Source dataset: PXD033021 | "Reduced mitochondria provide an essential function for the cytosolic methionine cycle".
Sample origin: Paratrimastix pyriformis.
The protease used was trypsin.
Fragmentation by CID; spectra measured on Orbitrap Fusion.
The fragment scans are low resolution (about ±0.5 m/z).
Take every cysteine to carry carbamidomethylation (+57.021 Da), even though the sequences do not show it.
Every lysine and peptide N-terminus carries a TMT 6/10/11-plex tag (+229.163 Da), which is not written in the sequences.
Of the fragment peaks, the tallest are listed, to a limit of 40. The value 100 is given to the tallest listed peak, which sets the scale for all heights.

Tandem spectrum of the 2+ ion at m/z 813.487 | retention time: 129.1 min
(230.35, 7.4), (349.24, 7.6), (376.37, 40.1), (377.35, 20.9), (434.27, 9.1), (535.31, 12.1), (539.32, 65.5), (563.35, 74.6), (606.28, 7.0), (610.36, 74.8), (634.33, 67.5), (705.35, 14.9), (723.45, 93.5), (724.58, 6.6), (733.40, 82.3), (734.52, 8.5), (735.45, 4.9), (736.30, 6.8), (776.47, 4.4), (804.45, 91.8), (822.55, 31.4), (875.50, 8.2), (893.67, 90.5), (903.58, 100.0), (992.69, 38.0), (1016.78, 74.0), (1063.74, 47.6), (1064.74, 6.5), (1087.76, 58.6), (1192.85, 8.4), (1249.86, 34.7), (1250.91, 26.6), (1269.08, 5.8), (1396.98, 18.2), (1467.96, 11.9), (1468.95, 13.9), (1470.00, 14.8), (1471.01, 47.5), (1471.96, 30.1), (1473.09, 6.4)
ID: FGEAVAVLAYK - high
Chemical formula: C72[13C]8H126N14[15N]2O19
Monoisotopic mass: 1624.9594 Da
Matched intensity: 80%
Protein: Uncharacterized protein (PAPYR_7483, A0ABQ8UD57)
Location: 1541-1551
Precursor neutral mass: 1624.959 Da
Stretches of unproven order: none
What each peak is:
a1: 349.24
y1: 376.37
b2: 434.27
a3: 535.31
y2: 539.32
b3: 563.35
a4: 606.28
y3: 610.36
b4: 634.33
y4-18 or a5: 705.35
y4: 723.45
y4 isotope: 724.58
b5: 733.40
b5 isotope: 734.52
a6: 776.47
y5: 822.55
a7 or y6-18: 875.50
y6: 893.67
b7: 903.58
y7: 992.69
b8: 1016.78
y8: 1063.74
y8 isotope: 1064.74
b9: 1087.76
y9: 1192.85
y10: 1249.86
y10 isotope: 1250.91